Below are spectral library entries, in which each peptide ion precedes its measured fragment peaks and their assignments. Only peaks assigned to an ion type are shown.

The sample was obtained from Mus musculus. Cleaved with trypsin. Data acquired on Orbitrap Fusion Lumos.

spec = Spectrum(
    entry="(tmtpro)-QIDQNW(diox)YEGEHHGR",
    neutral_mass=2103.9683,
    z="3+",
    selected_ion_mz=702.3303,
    masses=np.array([110.07,136.08,175.12,232.14,305.21,369.20,433.27,506.26,546.36,661.38,692.32,714.29,789.44,803.35,821.36,903.49,984.42,1121.55,1202.49,1316.54]),
    heights=np.array([30.0,41.8,26.6,47.4,16.0,64.6,100.0,70.7,58.6,87.3,74.0,9.8,35.8,14.5,56.7,31.2,46.3,15.2,10.0,9.5]),
    ion=["H immonium","Y immonium","y1","y2","intact tag","y3","b1","y4","b2","b3","y6","y11-NH3 2+","b4","y7-H2O","y7","b5","y8","b6","y9","y10"]
)
ID confidence: 0.90

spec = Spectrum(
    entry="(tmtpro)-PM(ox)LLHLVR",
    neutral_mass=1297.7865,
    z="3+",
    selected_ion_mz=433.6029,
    masses=np.array([110.07,158.09,175.12,223.16,251.15,257.16,274.19,305.21,350.22,364.23,374.27,387.27,485.30,507.30,524.33,549.30,598.39,634.39,637.41,662.39,711.47,750.50,775.47,833.53]),
    heights=np.array([40.8,3.7,33.7,12.7,23.9,3.5,13.0,61.0,3.5,8.1,29.3,39.0,37.6,8.2,100.0,38.3,25.3,7.2,29.6,15.0,7.7,11.0,4.4,10.4]),
    ion=["H immonium","y1-NH3","y1","internal-LH-CO","internal-LH","y2-NH3","y2","intact tag","internal-HLV","internal-LLH","a1","y3","b2-CH4SO","y4-NH3","y4","b2","b3-CH4SO","a3","y5","b3","b4-CH4SO","y6","b4","y7-CH4SO"]
)
ID confidence: 0.95
Not ruled out: (tmtpro)-P(ox)MLLHLVR [0.05]

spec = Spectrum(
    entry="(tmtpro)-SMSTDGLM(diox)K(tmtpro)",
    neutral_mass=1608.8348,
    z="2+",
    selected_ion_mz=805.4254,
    masses=np.array([305.21,392.25,451.32,523.29,610.32,614.35,784.45,796.41,826.39,883.41,899.48,968.50,996.49,1000.53,1087.56,1159.53,1218.60]),
    heights=np.array([44.3,46.5,50.4,28.2,18.8,32.8,100.0,15.0,79.5,18.0,16.8,15.8,21.7,18.9,23.9,26.0,15.9]),
    ion=["intact tag","b1","y1","b2","b3","y2","y4","precursor-H2O 2+","b5","b6","y5","a7","b7","y6","y7","b8","y8"]
)
ID confidence: 0.90

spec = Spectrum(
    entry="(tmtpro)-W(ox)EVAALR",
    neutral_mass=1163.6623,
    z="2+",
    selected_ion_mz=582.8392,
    masses=np.array([158.09,175.12,271.18,288.20,305.21,342.21,359.24,430.28,507.29,529.34,636.33,658.39,735.40,806.43,877.47]),
    heights=np.array([15.6,100.0,19.6,7.8,14.1,10.5,10.3,13.2,23.0,46.7,60.1,21.4,58.5,68.2,68.7]),
    ion=["y1-NH3","y1","y2-NH3","y2","intact tag","y3-NH3","y3","y4","b1","y5","b2","y6","b3","b4","b5"]
)
ID confidence: 0.90